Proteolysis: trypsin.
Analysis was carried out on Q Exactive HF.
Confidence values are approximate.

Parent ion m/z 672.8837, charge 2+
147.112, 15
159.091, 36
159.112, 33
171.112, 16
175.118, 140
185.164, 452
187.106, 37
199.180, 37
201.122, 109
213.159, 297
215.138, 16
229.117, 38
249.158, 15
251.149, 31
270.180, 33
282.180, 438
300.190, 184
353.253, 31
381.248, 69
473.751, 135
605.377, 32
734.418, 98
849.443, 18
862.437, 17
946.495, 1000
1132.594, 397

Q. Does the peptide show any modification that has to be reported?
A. No, none to report.

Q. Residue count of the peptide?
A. 12 amino acid residues.

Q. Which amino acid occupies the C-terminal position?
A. That is arginine (R).

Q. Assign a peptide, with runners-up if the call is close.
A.
1) LVSVPDEFLLGR - 0.99

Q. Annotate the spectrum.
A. 175.118 y1; 605.377 y5; 734.418 y6; 849.443 y7; 946.495 y8; 473.751 y8^2; 1132.594 y10; 213.159 b2; 300.190 b3; 282.180 b3-H2O; 381.248 b4-H2O; 185.164 a2; 159.112 int VS-CO; 171.112 int LG; 187.106 int VS

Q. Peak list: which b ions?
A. b2 and b3.

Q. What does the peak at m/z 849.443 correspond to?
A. Assignment for m/z 849.443: y7, i.e. the last 7 residues (DEFLLGR), charge 1+.

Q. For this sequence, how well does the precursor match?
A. The error is +5.9 ppm, given a calculated m/z of 672.8797.

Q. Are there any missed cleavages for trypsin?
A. No site was missed.